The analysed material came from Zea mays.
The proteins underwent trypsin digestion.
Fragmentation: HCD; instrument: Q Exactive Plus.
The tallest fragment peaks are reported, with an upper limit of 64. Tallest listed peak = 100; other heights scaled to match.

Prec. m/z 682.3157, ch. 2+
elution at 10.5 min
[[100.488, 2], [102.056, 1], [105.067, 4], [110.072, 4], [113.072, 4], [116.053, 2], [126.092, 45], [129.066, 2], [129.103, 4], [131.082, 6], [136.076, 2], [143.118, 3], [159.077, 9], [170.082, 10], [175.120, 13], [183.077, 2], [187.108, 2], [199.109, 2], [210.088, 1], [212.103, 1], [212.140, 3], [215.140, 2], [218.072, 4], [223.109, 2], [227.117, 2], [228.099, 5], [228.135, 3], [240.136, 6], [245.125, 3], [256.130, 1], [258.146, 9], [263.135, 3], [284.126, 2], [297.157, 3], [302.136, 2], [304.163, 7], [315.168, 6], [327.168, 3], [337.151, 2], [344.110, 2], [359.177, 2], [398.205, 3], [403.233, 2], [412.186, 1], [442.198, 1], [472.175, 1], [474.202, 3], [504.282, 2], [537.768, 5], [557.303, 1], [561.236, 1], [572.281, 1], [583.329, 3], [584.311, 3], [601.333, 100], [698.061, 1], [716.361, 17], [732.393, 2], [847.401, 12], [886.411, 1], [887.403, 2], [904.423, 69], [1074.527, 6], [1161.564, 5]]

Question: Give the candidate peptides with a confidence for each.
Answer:
1. ASSK[+86.0004]GMDPTVER, probability 99%

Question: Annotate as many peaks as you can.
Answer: y5 = 601.333; y8 = 904.423; y6 = 716.361; y1 = 175.120; y7 = 847.401; b2 = 159.077; y2 = 304.163; a2 = 131.082; b3-H2O = 228.099; y5-NH3 = 584.311; y4 = 504.282; y3 = 403.233; int. SK[+86.0004] = 302.136; int. PT = 199.109; int. SK[+86.0004]-H2O = 284.126; y8-NH3 = 887.403; b4-H2O = 442.198; immonium E = 102.056; y8-H2O = 886.411